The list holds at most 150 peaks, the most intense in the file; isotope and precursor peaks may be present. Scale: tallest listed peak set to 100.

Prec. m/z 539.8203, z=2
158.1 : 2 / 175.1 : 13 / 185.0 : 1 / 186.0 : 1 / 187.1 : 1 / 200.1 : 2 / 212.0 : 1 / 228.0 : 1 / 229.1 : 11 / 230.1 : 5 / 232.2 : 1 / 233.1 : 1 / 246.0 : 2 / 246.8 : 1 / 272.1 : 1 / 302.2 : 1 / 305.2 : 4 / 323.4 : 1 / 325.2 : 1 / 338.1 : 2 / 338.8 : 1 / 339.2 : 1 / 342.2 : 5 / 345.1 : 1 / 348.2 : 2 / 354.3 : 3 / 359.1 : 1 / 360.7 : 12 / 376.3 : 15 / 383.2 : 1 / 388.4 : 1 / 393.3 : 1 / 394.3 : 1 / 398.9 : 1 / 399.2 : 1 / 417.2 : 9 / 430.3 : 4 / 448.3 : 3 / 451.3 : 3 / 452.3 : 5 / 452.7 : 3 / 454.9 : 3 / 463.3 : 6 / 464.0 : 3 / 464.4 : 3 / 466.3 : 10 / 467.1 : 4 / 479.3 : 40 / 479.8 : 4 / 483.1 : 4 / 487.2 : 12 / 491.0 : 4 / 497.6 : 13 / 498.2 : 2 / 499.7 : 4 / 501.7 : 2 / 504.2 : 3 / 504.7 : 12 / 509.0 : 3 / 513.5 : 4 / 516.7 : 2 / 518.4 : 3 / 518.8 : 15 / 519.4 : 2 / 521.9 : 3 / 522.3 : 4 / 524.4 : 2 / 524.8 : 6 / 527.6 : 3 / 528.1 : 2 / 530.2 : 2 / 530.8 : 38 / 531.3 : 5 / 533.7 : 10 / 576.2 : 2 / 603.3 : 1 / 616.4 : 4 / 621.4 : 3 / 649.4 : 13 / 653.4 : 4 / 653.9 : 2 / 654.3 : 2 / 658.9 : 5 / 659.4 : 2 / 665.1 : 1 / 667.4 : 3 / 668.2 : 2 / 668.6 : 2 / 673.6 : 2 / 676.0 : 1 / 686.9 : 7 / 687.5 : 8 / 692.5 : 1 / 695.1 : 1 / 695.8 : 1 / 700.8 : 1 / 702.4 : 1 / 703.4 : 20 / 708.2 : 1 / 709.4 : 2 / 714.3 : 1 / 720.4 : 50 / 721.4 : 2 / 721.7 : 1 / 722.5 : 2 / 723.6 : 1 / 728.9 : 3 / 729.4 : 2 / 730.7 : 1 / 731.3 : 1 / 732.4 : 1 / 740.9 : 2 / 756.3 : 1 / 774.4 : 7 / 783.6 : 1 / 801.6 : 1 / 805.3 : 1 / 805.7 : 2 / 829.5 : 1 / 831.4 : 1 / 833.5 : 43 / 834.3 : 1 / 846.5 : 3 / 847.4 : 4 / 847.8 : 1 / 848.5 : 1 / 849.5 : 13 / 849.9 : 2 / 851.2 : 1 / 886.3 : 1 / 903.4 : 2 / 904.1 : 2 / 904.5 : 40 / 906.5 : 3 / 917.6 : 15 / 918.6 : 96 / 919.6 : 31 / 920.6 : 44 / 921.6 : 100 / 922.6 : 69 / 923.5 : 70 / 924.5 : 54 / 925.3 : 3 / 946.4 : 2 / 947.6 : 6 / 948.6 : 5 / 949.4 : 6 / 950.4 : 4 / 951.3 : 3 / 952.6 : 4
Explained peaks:
b4	720.4
b5	833.5
b6	904.5
precursor-H2O 2+	530.8
y6	703.4
b1	376.3
b3	649.4
y1	175.1
y2-NH3	229.1
b2	463.3
y3-NH3	342.2
y5	616.4
y4	430.3
a3	621.4
b4 isotope	721.4
b5 isotope	834.3
Ranking:
#1 [TMTpro]-ASWAIAR, 99%
Modifications: a TMTpro tag on the N-terminus
Formula: C43[13C]7H80N12[15N]2O12
Monoisotopic mass: 1077.6256 Da
Share of listed intensity explained: 23%
Bonds covered: 6 of 6
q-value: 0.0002
Taxon: Streptomyces formicae
Order not shown by the fragments: none

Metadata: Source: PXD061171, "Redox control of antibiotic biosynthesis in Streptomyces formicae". The sample analysed here came from Streptomyces formicae. Sample conditions: material: whole-cell biomass; medium: SFM agar; time: 5 days growth. Proteolysis was carried out with trypsin. Precursors were fragmented using CID; instrument: Orbitrap Eclipse. Expect fragment mass errors of up to 0.5 m/z.